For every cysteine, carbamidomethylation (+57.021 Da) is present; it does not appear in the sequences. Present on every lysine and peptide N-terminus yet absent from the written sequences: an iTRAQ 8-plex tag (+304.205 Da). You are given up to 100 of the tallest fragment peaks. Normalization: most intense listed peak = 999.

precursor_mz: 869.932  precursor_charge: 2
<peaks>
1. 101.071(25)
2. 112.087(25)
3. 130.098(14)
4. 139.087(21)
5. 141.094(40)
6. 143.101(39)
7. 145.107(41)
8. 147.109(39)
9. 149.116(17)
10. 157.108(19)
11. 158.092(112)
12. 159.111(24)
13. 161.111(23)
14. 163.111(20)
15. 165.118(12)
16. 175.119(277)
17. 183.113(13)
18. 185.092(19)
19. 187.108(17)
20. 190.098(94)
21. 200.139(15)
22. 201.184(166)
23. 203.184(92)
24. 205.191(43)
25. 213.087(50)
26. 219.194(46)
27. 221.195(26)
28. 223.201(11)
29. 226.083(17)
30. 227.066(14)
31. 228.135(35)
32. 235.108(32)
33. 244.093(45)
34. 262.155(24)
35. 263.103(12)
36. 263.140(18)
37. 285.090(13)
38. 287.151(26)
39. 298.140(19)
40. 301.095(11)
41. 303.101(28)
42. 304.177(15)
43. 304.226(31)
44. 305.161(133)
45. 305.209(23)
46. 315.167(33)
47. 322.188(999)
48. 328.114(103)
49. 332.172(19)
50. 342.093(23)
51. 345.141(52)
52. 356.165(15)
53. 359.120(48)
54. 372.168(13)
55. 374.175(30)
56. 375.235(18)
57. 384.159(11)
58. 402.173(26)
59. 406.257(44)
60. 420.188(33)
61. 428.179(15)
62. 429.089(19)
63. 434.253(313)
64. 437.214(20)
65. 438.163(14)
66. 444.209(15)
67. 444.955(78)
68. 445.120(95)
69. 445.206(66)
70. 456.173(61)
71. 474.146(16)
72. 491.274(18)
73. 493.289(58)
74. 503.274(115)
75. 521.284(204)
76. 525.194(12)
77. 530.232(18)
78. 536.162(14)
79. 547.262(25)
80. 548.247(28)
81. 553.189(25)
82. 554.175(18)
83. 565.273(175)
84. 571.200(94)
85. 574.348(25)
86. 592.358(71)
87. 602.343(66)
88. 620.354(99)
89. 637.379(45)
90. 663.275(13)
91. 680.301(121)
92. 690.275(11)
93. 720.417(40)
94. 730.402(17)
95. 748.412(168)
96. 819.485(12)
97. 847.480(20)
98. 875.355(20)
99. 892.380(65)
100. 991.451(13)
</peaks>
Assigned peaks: 322.19 [y(2)], 434.25 [b(1)], 175.12 [y(1)], 521.28 [b(2)], 565.27 [y(4)], 748.41 [b(4)], 305.16 [y(2)-17], 680.30 [y(5)], 503.27 [b(2)-18], 158.09 [y(1)-17], 328.11 [internal-PDD], 620.35 [b(3)], 571.20 [internal-PDDQD], 592.36 [a(3)], 602.34 [b(3)-18], 892.38 [y(7)], 456.17 [internal-PDDQ], 493.29 [a(2)], 213.09 [internal-PD], 359.12 [internal-DDQ], 244.09 [internal-DQ], 406.26 [a(1)], 720.42 [a(4)], 228.14 [internal-VQ], 315.17 [internal-SVQ], 420.19 [y(3)-17], 235.11 [internal-DF-28], 548.25 [y(4)-17], 547.26 [y(4)-18], 112.09 [Imm-R-17], 101.07 [Imm-Q], 159.11 [internal-SV-28], 305.21 [whole tag], 437.21 [y(3)], 875.36 [y(7)-17], 847.48 [b(5)], 185.09 [internal-PD-28], 157.11 [y(1)-18], 730.40 [b(4)-18], 187.11 [internal-SV], 474.15 [internal-DDQD], 200.14 [internal-VQ-28], 304.18 [y(2)-18], 991.45 [y(8)], 663.28 [y(5)-17], 263.10 [internal-DF], 819.49 [a(5)]
Plausible peptides:
1) ESVQVPDDQDFR (very high)
Mods: only the fixed ones | Chemical formula: C67[13C]7H115N20[15N]O27 | Intensity explained: 71% | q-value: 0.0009 | Protein match: StAR-related lipid transfer domain containing 10 (Stard10, Q5BJN1) | Order taken from the database: P6-D7

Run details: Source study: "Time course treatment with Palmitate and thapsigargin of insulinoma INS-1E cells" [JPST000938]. organism=Rattus rattus. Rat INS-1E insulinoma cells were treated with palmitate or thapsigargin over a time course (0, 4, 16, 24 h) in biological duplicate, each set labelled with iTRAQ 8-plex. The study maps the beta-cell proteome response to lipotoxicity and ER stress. Digestion: trypsin. Tandem mass spectra were obtained on LTQ Orbitrap Velos by means of HCD fragmentation.